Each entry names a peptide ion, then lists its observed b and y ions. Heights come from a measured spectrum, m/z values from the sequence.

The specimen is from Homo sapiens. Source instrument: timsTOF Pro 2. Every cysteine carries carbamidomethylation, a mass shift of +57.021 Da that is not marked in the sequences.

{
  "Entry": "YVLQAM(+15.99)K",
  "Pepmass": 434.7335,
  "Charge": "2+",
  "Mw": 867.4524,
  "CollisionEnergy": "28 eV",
  "peaks": [[263.139,70,"b2"],[294.148,100,"y2"],[365.185,81,"y3"],[493.244,35,"y4"],[504.282,69,"b4"],[606.328,67,"y5"],[705.396,67,"y6"]]
}

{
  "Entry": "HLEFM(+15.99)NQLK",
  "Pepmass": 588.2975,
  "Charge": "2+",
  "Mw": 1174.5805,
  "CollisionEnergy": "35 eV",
  "peaks": [[251.150,93,"b2"],[260.197,53,"y2"],[380.193,80,"b3"],[388.255,79,"y3"],[502.298,69,"y4"],[527.261,89,"b4"],[674.297,50,"b5"],[788.340,53,"b6"],[796.402,79,"y6"],[916.398,88,"b7"],[925.445,85,"y7"],[1029.482,54,"b8"],[1038.529,100,"y8"]]
}

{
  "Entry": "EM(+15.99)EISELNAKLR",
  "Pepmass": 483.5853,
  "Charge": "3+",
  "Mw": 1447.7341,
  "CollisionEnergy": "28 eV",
  "peaks": [[357.735,100,"y6++"],[416.298,43,"y3"],[487.335,66,"y4"],[519.212,36,"b4"],[714.462,6,"y6"],[735.287,69,"b6"],[962.414,42,"b8"],[1033.451,36,"b9"]]
}

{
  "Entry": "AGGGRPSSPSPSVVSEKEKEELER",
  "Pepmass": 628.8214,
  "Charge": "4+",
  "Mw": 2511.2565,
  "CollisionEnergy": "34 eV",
  "peaks": [[384.193,30,"b9++"],[399.210,16,"b5"],[417.246,43,"y3"],[427.709,43,"b10++"],[519.752,69,"b12++"],[530.785,60,"y8++"],[546.288,35,"y4"],[583.295,23,"b7"],[595.307,29,"y9++"],[638.823,56,"y10++"],[670.327,67,"b8"],[675.331,100,"y5"],[688.357,53,"y11++"],[737.891,17,"y12++"],[767.379,20,"b9"],[781.407,81,"y13++"],[803.426,20,"y6"],[829.933,40,"y14++"],[854.411,37,"b10"],[855.426,53,"b18++"],[873.449,39,"y15++"],[932.468,17,"y7"],[1060.563,12,"y8"],[1189.606,50,"y9"],[1276.638,20,"y10"],[1375.706,5,"y11"],[1561.807,25,"y13"]]
}

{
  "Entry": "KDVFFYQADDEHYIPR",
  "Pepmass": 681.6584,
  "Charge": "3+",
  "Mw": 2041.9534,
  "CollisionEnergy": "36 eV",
  "peaks": [[272.172,36,"y2"],[343.193,68,"y5++"],[343.198,16,"b3"],[385.256,100,"y3"],[465.227,58,"y7++"],[490.266,29,"b4"],[548.319,45,"y4"],[558.259,35,"y9++"],[622.289,99,"y10++"],[637.334,50,"b5"],[685.378,74,"y5"],[703.820,40,"y11++"],[748.328,50,"b12++"],[777.355,43,"y12++"],[800.398,27,"b6"],[814.421,61,"y6"],[850.889,33,"y13++"],[900.423,37,"y14++"],[929.448,32,"y7"],[957.936,58,"y15++"],[999.493,27,"b8"],[1044.474,7,"y8"],[1114.520,18,"b9"],[1115.512,36,"y9"],[1229.547,20,"b10"],[1243.570,29,"y10"],[1406.634,27,"y11"],[1553.702,35,"y12"]]
}

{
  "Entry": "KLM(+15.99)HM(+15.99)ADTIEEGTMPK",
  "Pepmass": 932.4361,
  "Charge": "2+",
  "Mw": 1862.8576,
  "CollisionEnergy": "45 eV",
  "peaks": [[662.318,100,"y6"],[791.360,72,"y7"],[859.380,76,"b7"],[904.444,87,"y8"],[1620.707,60,"b14"]]
}

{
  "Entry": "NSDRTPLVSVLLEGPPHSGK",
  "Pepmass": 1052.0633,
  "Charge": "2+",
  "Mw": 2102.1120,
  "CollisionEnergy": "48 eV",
  "peaks": [[525.278,21,"y5"],[622.331,11,"y6"],[679.352,66,"y7"],[784.395,49,"b7"],[883.463,42,"b8"],[921.479,10,"y9"],[1034.563,54,"y10"],[1069.564,74,"b10"],[1424.774,100,"b13"]]
}

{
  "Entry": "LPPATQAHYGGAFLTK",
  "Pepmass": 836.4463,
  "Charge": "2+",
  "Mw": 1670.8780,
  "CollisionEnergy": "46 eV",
  "peaks": [[211.144,26,"b2"],[308.197,100,"b3"],[361.245,24,"y3"],[379.234,47,"b4"],[679.377,39,"b7"],[693.393,92,"y7"],[816.436,29,"b8"],[856.456,50,"y8"],[979.500,28,"b9"],[993.515,59,"y9"],[1064.552,36,"y10"],[1164.580,59,"b12"],[1192.611,47,"y11"],[1293.659,53,"y12"],[1311.648,17,"b13"],[1364.696,34,"y13"],[1424.732,46,"b14"],[1461.749,79,"y14"]]
}

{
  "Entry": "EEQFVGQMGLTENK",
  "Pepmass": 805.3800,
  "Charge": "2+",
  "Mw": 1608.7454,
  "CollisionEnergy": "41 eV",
  "peaks": [[387.151,37,"b3"],[534.219,46,"b4"],[604.330,70,"y5"],[633.288,63,"b5"],[661.352,100,"y6"],[690.309,46,"b6"],[792.392,41,"y7"],[818.368,70,"b7"],[920.451,56,"y8"],[977.472,7,"y9"],[1076.541,55,"y10"],[1223.609,41,"y11"],[1351.667,33,"y12"]]
}

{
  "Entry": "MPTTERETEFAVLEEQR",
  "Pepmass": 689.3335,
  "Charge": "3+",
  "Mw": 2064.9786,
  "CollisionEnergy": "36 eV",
  "peaks": [[303.178,41,"y2"],[330.148,30,"b3"],[432.220,35,"y3"],[473.719,29,"b8++"],[496.264,21,"y8++"],[538.240,36,"b9++"],[560.238,10,"b5"],[561.263,35,"y4"],[611.774,37,"b10++"],[647.293,25,"b11++"],[674.347,74,"y5"],[675.830,3,"y11++"],[696.827,27,"b12++"],[753.881,29,"y12++"],[773.415,32,"y6"],[818.402,30,"y13++"],[844.452,25,"y7"],[845.382,25,"b7"],[868.926,40,"y14++"],[919.450,61,"y15++"],[946.430,8,"b8"],[946.441,22,"b16++"],[967.976,100,"y16++"],[991.521,19,"y8"],[1075.472,16,"b9"],[1293.578,10,"b11"],[1392.646,17,"b12"]]
}

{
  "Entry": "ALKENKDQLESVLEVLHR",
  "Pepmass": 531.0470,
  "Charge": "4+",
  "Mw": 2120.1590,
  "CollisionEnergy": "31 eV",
  "peaks": [[312.178,39,"y2"],[313.223,38,"b3"],[383.732,75,"y6++"],[425.262,45,"y3"],[433.266,37,"y7++"],[442.266,49,"b4"],[476.782,63,"y8++"],[520.790,4,"b9++"],[524.330,100,"y4"],[556.309,37,"b5"],[585.312,44,"b10++"],[597.846,24,"y10++"],[628.828,33,"b11++"],[653.373,83,"y5"],[661.875,59,"y11++"],[678.362,24,"b12++"],[684.404,26,"b6"],[734.904,32,"b13++"],[766.457,49,"y6"],[783.436,25,"y13++"],[799.425,33,"b14++"],[799.431,80,"b7"],[848.959,4,"b15++"],[865.525,18,"y7"],[927.489,20,"b8"],[952.557,26,"y8"],[1040.573,4,"b9"],[1081.600,39,"y9"],[1322.743,25,"y11"],[1355.717,4,"b12"]]
}